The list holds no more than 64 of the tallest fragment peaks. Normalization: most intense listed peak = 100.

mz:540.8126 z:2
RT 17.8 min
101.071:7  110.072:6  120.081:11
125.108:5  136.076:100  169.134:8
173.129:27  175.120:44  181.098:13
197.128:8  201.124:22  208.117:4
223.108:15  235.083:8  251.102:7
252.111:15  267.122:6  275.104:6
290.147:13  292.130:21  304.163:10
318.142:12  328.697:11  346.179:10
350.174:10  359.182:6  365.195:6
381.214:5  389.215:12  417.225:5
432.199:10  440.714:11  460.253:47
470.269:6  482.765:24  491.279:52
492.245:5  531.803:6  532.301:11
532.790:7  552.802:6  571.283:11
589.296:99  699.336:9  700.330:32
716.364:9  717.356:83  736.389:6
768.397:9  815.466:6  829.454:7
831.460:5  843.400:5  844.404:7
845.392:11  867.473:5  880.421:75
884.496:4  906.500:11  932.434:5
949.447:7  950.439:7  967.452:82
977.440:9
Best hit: VPVEVRPER (prob. 98%)
Modifications: none
Peptide ends: one end was not made by the enzyme
Stretches of unproven order: V3-E4, V5-P7
Annotation: 169.134: a2; 175.120: y1; 197.128: b2; 304.163: y2; 328.697: y5++; 482.765: y8-NH3++; 491.279: y8++; 531.803: precursor-H2O++; 532.301: precursor-NH3++; 768.397: y6-NH3; 867.473: y7-NH3; 884.496: y7; 906.500: b8

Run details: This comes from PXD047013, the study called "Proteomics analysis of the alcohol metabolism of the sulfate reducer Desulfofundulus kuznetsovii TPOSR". The sample analysed here came from Desulfofundulus sp. TPOSR. Sample conditions: strain: TPOSR (DSM 110707); genome: GCF_011393055.1; material: cells; treatment: lactate (20 mM) as electron donor; time: mid-exponential phase. Peptides were produced with trypsin as the protease. Recorded with HCD fragmentation (instrument: Orbitrap Exploris 480).